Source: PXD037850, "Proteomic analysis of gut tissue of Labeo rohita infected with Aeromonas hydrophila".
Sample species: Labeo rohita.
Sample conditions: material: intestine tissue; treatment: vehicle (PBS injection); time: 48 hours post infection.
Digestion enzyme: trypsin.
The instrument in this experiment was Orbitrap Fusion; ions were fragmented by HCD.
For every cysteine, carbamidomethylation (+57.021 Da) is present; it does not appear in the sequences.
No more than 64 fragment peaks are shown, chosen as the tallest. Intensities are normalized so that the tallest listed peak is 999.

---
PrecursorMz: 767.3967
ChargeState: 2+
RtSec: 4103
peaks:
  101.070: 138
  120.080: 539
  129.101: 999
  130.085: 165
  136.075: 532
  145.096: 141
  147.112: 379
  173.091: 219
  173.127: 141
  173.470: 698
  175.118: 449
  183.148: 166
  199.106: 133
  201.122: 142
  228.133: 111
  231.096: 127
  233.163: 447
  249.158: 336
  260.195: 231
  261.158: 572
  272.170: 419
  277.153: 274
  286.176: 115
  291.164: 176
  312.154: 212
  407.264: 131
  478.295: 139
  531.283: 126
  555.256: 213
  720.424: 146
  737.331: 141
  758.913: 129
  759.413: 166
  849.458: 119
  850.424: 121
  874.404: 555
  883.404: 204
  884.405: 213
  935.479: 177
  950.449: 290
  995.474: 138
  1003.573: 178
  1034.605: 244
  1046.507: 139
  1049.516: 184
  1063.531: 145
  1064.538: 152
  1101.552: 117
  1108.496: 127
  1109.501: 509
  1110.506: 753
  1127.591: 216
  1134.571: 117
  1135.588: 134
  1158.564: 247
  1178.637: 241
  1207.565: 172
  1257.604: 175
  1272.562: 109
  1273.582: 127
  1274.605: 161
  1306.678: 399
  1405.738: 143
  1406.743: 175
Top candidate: TALNAQTDLMALSGK (good, 90%)
Modified residues: none | Calculated monoisotopic mass: 1532.7868 Da | Protein: Isoleucine--tRNA cytoplasmic (ROHU_016586, A0A498NJC2) | Position in protein: 218-232 | Residues the ladder does not order: T1-A2, T7-L12, S13-G14
Matched peaks: imm. Q = 101.070 | y1-H2O = 129.101 | y1-NH3 = 130.085 | a2 = 145.096 | y1 = 147.112 | b2 = 173.091 | b3 = 286.176 | y3 = 291.164 | y9 = 935.479 | y10-NH3 = 1046.507 | y10 = 1063.531 | y10 isotope = 1064.538 | y11 = 1134.571
Probable co-eluting peptide: KVESLQEEIAFLK, charge 2, m/z 767.43; its peaks: y2 = 260.195 | y3 = 407.264 | y4 = 478.295 | y6 = 720.424 | b10 = 1127.591 | y11 = 1306.678 | y12 = 1405.738